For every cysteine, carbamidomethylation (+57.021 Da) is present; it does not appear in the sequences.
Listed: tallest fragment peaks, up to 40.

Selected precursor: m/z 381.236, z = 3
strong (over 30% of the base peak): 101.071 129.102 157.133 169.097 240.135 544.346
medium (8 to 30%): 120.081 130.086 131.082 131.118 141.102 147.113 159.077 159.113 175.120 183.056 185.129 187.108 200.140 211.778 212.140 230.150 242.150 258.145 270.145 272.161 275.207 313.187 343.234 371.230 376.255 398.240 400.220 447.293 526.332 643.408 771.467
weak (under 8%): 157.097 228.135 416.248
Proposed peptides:
- VSAIQVPATKK, high, 99%
Mods: none | Formula: C51H92N14O15 | Calculated mass: 1140.6867 Da | Share of listed intensity explained: 89% | Bonds covered: 9 of 10 | Source protein: DNA-binding protein (PHG287, Q7WX55) | Residues: 101-111 | Taxon: Cupriavidus necator | Measured neutral mass: 1140.686 Da | Residues the ladder does not order: V1-S2
Labelled peaks: {"y1 +K": 147.113, "y2 +K": 275.207, "y3 +T": 376.255, "y4 +A": 447.293, "y5 +P": 544.346, "y6 +V": 643.408, "y7 +Q": 771.467, "b2 +VS": 187.108, "b3 +A": 258.145, "b4 +I": 371.230, "y1-H2O": 129.102, "y1-NH3": 130.086, "y5-H2O": 526.332, "b2-H2O": 169.097, "b3-H2O": 240.135, "a2": 159.113, "a3": 230.150, "a4": 343.234, "int. SA-CO": 131.082, "int. AI-CO": 157.133, "int. SA": 159.077, "int. AI": 185.129, "int. QV-CO": 200.140, "int. QV": 228.135, "int. IQ": 242.150, "int. PAT": 270.145, "int. SAI": 272.161, "int. AIQ": 313.187, "int. PATK": 398.240, "int. SAIQ": 400.220, "Imm-Q": 101.071}

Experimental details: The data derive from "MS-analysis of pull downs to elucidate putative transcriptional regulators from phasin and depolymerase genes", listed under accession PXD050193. The analysed material came from Cupriavidus necator H16. Conditions of this sample: strain: Re2058/pCB113 (derived from H16); material: promoter pull-down eluate from crude protein extract; medium: mineral salts medium with canola oil and urea; treatment: promoter DNA pull-down. Proteolysis: trypsin. Spectra from Q Exactive HF. Multiply charged fragments may be listed at their singly charged m/z, since the data were charge-deconvoluted.